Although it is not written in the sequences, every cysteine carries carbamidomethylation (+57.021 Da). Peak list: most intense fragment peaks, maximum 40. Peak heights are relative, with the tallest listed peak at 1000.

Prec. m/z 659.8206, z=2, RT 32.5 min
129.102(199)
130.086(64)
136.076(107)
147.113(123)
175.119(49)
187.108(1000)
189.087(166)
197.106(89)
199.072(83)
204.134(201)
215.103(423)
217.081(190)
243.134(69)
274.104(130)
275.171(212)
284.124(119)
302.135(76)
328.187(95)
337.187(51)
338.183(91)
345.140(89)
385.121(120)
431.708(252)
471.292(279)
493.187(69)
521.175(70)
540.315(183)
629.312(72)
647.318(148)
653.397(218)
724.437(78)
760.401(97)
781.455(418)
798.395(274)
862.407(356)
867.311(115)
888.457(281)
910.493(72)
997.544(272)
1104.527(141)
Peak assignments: 147.113: y1, 204.134: y2, 275.171: y3, 647.318: y6, 760.401: y7, 888.457: y9, 1104.527: y11, 215.103: b2, 302.135: b3, 129.102: y1-H2O, 130.086: y1-NH3, 284.124: b3-H2O, 187.108: a2, 189.087: int(SE-CO), 199.072: int(SE-H2O), 217.081: int(SE), 274.104: int(SEG), 345.140: int(SEGA)
Leading candidate: DVSEGAICP[Oxidation]VAGK
Estimated confidence: 70%

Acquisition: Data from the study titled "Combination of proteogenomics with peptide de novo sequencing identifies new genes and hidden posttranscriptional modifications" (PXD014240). The sample under study is from Sordaria macrospora. Sample details: strain: R19027 (wild type); genotype: wild type; genome: PRJNA391581; material: mycelium; time: 7 days; medium: BMM liquid medium; method: trypsin digestion, pH 8. Protease for the digest: trypsin.